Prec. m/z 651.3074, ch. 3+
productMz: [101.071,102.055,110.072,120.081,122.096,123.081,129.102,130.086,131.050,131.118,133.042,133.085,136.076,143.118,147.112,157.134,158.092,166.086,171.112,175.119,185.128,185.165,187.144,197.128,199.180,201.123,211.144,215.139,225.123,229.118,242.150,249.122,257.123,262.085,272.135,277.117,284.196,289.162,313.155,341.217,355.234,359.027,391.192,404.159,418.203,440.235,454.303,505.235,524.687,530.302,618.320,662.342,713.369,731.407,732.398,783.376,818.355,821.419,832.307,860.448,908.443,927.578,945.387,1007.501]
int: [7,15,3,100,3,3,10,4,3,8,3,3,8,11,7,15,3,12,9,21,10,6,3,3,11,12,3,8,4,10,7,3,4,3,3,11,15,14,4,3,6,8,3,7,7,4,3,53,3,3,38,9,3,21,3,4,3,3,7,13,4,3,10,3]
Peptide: AANM[Oxidation]PDSELFELISENR 0.99
Molecular formula: C82H130N22O31S; Intensity explained: 58%; Backbone bonds with an ion: 11 of 16
Ions assigned: 120.08 -> F immonium, 505.24 -> y4, 618.32 -> y5, 731.41 -> y6, 175.12 -> y1, 102.06 -> E immonium, 289.16 -> y2, 860.45 -> y7, 201.12 -> int. IS, 277.12 -> int. FE, 945.39 -> b9, 404.16 -> b4, 418.20 -> y3, 832.31 -> b8, 257.12 -> b3, 272.14 -> y2-NH3, 262.09 -> int. NM[Oxidation], 1007.50 -> y8, 158.09 -> y1-NH3, 249.12 -> int. FE-CO

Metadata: The sample derives from Homo sapiens. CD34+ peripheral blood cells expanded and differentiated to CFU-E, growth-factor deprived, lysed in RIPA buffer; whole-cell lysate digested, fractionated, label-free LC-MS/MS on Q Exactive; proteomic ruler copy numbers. Recorded for this sample: strain: primary erythroid progenitor (CFU-E) cells; material: whole cell lysate; clinical group: healthy donor; treatment: unstimulated, growth factor deprived; method: label-free LC-MS/MS, Q Exactive. Cleaved with trypsin. Peptides were fragmented with HCD.